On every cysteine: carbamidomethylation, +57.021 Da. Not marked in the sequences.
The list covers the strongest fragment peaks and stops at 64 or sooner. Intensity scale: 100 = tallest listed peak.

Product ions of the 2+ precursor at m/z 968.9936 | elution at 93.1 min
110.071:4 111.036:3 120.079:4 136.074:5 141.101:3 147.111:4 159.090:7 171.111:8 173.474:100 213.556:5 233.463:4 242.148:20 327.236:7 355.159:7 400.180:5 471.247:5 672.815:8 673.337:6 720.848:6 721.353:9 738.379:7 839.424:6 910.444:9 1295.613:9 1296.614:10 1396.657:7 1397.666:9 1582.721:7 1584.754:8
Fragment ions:
242.148 b3
1296.614 y11 13C
1397.666 y12 13C
721.353 y5-NH3
1295.613 y11
910.444 b9-H2O
171.111 b2
1582.721 y13
159.090 immonium W
1396.657 y12
738.379 y5
839.424 y6
136.074 immonium Y
400.180 DNVA internal
147.111 y1
Possible peptides:
  LGAIWTGDNVATWEYLK: 0.90
Modifications: none
Elemental formula: C91H133N21O26
Calculated monoisotopic mass: 1935.9731 Da
Backbone bonds with an ion: 8 of 16
Observed mass: 1935.973 Da

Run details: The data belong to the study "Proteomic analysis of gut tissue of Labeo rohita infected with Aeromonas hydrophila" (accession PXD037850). Sample source (organism): Labeo rohita. Experimental condition: material: intestine tissue; treatment: vehicle (PBS injection); time: 48 hours post infection. Protein cleavage by trypsin. Fragmentation was carried out by HCD, with Orbitrap Fusion as the instrument.